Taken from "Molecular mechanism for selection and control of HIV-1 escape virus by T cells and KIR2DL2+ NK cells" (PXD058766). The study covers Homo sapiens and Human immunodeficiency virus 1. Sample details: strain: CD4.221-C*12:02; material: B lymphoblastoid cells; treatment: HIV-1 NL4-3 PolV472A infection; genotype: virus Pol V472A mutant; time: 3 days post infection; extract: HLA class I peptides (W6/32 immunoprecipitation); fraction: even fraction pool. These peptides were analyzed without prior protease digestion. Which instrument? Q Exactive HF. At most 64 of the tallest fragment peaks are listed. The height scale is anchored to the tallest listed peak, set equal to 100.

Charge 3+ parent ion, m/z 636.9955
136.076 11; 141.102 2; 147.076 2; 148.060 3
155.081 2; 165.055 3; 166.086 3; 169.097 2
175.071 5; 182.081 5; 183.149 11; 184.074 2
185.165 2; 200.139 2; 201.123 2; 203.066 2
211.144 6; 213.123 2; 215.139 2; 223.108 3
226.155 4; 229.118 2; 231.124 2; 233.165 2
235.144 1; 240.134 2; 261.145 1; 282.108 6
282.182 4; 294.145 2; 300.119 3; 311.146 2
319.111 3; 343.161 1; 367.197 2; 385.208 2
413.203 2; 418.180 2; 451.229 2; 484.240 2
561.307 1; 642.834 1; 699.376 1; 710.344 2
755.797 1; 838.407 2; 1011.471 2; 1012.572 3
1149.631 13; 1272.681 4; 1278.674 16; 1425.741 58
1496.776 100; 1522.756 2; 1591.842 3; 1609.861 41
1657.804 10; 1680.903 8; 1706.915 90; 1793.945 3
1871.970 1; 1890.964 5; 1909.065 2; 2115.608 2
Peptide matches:
- DSPLAFEHVMTRGVRPP (confidence 99%)
Mods: none
Calculated mass: 1907.9676 Da
Error: -1.5 ppm
Intensity explained: 75%
Bonds covered: 8 of 16
Protein match: Sortilin-related receptor (SORL1, Q92673)
Position in protein: 1828-1844
Taxon: Homo sapiens
Stretches of unproven order: D1-S2, V9-R15
Peaks accounted for: 213.123 -> y2+; 1012.572 -> y9+; 1149.631 -> y10+; 1278.674 -> y11+; 1425.741 -> y12+; 1496.776 -> y13+; 1609.861 -> y14+; 1706.915 -> y15+; 203.066 -> b2+; 300.119 -> b3+; 413.203 -> b4+; 484.240 -> b5+; 1591.842 -> y14-H2O+; 282.108 -> b3-H2O+; 1522.756 -> b14-H2O+; 175.071 -> a2+; 385.208 -> a4+; 183.149 -> internal PL-CO; 211.144 -> internal PL; 282.182 -> internal PLA